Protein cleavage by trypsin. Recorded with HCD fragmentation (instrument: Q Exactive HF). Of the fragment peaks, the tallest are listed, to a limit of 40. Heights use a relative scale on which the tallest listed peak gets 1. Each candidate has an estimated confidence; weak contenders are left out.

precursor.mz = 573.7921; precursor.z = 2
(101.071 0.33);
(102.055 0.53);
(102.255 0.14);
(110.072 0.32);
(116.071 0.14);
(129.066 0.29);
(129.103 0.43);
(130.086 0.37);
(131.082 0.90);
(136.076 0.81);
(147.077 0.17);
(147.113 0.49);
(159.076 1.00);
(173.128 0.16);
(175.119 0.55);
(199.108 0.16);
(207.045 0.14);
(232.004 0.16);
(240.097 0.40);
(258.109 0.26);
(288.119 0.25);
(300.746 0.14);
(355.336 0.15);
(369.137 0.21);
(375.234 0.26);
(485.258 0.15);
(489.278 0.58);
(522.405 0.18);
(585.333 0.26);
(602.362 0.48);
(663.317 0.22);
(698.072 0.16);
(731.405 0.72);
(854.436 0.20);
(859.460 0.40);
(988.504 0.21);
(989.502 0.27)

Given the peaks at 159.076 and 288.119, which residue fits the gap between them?
The residue mass of glutamate (E) is 129.043, which matches the gap of 129.043.

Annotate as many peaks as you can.
175.119 (y1 +R), 375.234 (y3 +SL), 489.278 (y4 +N), 602.362 (y5 +I), 731.405 (y6 +E), 859.460 (y7 +Q), 988.504 (y8 +E), 159.076 (b2 +SA), 288.119 (b3 +E), 585.333 (y5-17), 131.082 (a2), 240.097 (EQ-18 internal), 258.109 (EQ internal), 101.071 (immonium Q), 102.055 (immonium E)

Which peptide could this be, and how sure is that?
SAEQEINSLR (prob. 99%)

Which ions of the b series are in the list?
b2 and b3.

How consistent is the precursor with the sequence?
The calculated m/z equals 573.7911; accordingly, the error equals +1.7 ppm.

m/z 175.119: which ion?
Ion: y1. m/z: 175.119. Corresponds to the last residue (R), charge 1+.